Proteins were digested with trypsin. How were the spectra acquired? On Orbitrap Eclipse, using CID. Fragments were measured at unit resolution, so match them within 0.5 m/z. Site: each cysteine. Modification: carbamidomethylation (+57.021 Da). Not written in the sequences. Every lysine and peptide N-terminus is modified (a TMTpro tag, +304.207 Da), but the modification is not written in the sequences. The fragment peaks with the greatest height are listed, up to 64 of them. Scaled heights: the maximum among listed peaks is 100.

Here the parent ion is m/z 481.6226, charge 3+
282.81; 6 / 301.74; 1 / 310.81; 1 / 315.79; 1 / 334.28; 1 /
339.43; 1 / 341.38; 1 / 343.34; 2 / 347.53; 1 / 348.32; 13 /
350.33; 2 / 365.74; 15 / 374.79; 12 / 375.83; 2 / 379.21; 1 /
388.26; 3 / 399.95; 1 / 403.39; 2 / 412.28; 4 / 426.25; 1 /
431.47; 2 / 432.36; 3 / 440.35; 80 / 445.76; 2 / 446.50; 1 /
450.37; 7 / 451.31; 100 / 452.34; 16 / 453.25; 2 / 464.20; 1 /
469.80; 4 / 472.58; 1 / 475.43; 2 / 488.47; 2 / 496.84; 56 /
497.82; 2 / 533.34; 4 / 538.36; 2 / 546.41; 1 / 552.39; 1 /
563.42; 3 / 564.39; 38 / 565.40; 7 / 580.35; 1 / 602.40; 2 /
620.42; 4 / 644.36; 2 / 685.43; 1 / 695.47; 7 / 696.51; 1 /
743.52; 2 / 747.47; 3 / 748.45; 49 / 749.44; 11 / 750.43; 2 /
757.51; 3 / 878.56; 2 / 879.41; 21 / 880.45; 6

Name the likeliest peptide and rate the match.
QM(ox)DAILK (confidence 85%); DLSQMLK (confidence 5%)
The evidence is split between these peptides.

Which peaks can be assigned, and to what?
y2 2+ 282.81; b3 2+ 348.32; y4-H2O 2+ 365.74; y4 2+ or b4-H2O 2+ 374.79; y5 2+ 432.36; b5 2+ 440.35; y1 451.31; y1 13C 452.34; b6 2+ 496.84; y2 564.39; y2 13C 565.40; b3 695.47; b3 13C 696.51; y4 748.45; y4 13C 749.44; b5 879.41; b5 13C 880.45

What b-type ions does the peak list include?
b3, b5 and b6.

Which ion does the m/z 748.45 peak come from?
The ion at m/z 748.45 is y4, corresponding to the last 4 residues (AILK), charge 1+.